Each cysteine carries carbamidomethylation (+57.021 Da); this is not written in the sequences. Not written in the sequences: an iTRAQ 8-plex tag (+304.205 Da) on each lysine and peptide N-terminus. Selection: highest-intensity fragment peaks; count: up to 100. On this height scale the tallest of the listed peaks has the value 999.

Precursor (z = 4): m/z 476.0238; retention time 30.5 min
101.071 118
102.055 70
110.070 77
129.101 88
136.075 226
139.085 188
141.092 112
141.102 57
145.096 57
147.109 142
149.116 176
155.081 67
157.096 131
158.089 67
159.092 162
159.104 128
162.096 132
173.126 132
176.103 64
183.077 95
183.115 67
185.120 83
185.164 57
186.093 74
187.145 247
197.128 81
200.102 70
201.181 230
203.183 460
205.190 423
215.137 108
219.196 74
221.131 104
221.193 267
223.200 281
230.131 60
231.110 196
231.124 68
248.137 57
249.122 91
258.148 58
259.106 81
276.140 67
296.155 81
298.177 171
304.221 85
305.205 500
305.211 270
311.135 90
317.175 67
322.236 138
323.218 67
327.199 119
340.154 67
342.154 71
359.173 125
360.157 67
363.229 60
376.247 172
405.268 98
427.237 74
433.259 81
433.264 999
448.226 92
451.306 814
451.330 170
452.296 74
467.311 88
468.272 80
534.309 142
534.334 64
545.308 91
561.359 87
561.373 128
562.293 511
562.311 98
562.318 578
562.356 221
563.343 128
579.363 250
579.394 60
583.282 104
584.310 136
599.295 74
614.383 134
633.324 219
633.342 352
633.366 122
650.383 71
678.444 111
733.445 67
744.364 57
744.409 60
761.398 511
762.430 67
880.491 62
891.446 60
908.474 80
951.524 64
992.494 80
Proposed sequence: QEAQFTLTVQK (0.99)
Formula: C71[13C]14H141N21[15N]2O25
Calculated monoisotopic mass: 1900.0879 Da
Cleavages seen: 8 of 10
Source protein: Titin (TTN, A0ABI8A553)
Measured neutral mass: 1900.066 Da
Stretches of unproven order: T6-T8
Ion assignments:
- b1, 433.264
- y1, 451.306
- b4, 761.398
- b3, 633.342
- tag ion, 305.211
- y2, 579.363
- y2-17, 562.356
- a2, 534.309
- Imm-Q, 101.071
- y3, 678.444
- b2, 562.311
- a1, 405.268
- y2-18, 561.359
- b6-17, 992.494
- b5, 908.474
- Imm-E, 102.055
- b5-17, 891.446
- b4-17, 744.364

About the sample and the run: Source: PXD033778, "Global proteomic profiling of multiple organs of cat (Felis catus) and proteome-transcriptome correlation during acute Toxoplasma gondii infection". The sample was obtained from Felis catus. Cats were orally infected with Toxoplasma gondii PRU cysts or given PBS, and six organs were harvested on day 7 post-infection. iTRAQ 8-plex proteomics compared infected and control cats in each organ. The digest was prepared with trypsin. Data acquired on TripleTOF 5600.